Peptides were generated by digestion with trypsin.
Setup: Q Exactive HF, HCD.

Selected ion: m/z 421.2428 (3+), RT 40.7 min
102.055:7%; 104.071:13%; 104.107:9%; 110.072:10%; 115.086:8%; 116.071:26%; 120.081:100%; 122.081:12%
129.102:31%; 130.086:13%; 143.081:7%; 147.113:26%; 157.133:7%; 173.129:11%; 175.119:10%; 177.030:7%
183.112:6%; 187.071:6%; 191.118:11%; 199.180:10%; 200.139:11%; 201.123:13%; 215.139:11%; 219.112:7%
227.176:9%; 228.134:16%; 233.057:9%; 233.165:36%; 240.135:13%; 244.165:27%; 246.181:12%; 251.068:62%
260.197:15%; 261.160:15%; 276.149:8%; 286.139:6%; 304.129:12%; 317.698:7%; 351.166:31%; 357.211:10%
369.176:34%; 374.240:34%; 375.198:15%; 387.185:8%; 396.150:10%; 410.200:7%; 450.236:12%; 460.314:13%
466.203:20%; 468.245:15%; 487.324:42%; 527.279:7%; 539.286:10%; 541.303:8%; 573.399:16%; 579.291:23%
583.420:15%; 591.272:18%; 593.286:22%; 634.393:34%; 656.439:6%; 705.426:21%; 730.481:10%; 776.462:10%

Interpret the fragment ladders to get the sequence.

A neutral mass of 1260.707 Da follows from the precursor at m/z 421.2428 with charge 3+.

Here is the y series, read from the C-terminus and starting from water plus a proton (19.018):
y1 147.113: +128.095 = K
y2 260.197: +113.084 = L/I
y3 374.240: +114.043 = N
y4 487.324: +113.084 = L/I
y5 634.393: +147.069 = F
y6 705.426: +71.033 = A
y7 776.462: +71.036 = A
From the last y ion to the intact peptide (MH+): 485.25 = a gap of unknown composition

b series, read from the N-terminus, starting from a proton (1.007):
b? 187.071: +186.064 = a gap that may be W, or A + D, or E + G (this step gives no order)
b? 286.139: +99.068 = V
b? 387.185: +101.046 = T

Joining the ladders at b 387.185 and y 776.462: 99.07 = V

That gives (186.064 Da)VTVAAFLNLK; these steps do not settle the rest. Each L may be isoleucine.

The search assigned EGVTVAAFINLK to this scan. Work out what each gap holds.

186.064 = EG (calculated 186.064)
Calculated mass 1260.708 Da; observed 1260.707 Da.

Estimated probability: 0.99
Annotated peaks: y1+ 147.113; y2+ 260.197; y3+ 374.240; y4+ 487.324; y4++ 244.165; y5+ 634.393; y5++ 317.698; y6+ 705.426; y7+ 776.462; b2+ 187.071; b3+ 286.139; b4+ 387.185; y1-H2O+ 129.102; y1-NH3+ 130.086; y3-NH3+ 357.211; b4-H2O+ 369.176; b5-H2O+ 468.245; b6-H2O+ 539.286; a1+ 102.055; F immonium 120.081